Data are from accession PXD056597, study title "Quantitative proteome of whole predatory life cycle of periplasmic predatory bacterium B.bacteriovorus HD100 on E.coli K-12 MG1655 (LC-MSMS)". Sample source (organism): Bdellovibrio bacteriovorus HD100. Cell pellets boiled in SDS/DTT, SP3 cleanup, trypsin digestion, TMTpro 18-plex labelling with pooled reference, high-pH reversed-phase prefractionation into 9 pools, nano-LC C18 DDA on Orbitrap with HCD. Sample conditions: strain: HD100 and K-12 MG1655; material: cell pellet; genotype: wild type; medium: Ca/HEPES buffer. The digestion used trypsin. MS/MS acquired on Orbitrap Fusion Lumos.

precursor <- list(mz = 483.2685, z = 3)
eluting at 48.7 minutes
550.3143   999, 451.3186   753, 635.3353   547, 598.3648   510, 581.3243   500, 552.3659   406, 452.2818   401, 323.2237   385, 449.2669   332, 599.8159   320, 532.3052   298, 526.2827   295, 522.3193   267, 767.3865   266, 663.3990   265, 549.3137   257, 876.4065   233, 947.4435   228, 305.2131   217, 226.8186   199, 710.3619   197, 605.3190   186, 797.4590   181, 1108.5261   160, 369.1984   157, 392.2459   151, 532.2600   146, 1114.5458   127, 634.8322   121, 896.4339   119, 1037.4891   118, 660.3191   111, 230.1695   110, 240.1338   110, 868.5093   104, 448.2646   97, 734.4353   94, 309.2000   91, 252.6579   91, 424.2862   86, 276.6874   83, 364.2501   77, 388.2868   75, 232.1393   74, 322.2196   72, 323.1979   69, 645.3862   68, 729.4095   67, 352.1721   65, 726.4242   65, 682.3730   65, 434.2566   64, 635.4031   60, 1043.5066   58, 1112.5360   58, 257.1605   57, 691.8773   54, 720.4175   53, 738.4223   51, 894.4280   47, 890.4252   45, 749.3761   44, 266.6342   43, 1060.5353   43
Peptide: [+304.2071]-FEEGETK[+304.2071] (0.99)
Mods: a TMTpro tag on the N-terminus and a TMTpro tag on K7
Peak annotations:
550.3143   999 ?, 451.3186   753 y1, 635.3353   547 ?, 598.3648   510 ?, 581.3243   500 b2, 552.3659   406 y2, 452.2818   401 b1, 323.2237   385 ?, 449.2669   332 ?, 599.8159   320 ?, 532.3052   298 ?, 526.2827   295 ?, 522.3193   267 ?, 767.3865   266 b4, 663.3990   265 y3-18, 549.3137   257 ?, 876.4065   233 ?, 947.4435   228 ?, 305.2131   217 tag ion, 226.8186   199 ?, 710.3619   197 b3, 605.3190   186 ?, 797.4590   181 ?, 1108.5261   160 ?, 369.1984   157 ?, 392.2459   151 ?, 532.2600   146 ?, 1114.5458   127 ?, 634.8322   121 ?, 896.4339   119 b5, 1037.4891   118 ?, 660.3191   111 ?, 230.1695   110 ?, 240.1338   110 ?, 868.5093   104 ?, 448.2646   97 ?, 734.4353   94 ?, 309.2000   91 ?, 252.6579   91 ?, 424.2862   86 a1, 276.6874   83 y2^2+, 364.2501   77 ?, 388.2868   75 ?, 232.1393   74 ?, 322.2196   72 ?, 323.1979   69 ?, 645.3862   68 ?, 729.4095   67 ?, 352.1721   65 ?, 726.4242   65 ?, 682.3730   65 a3, 434.2566   64 ?, 635.4031   60 ?, 1043.5066   58 ?, 1112.5360   58 ?, 257.1605   57 ?, 691.8773   54 ?, 720.4175   53 y4-18, 738.4223   51 y4, 894.4280   47 ?, 890.4252   45 ?, 749.3761   44 b4-18, 266.6342   43 ?, 1060.5353   43 ?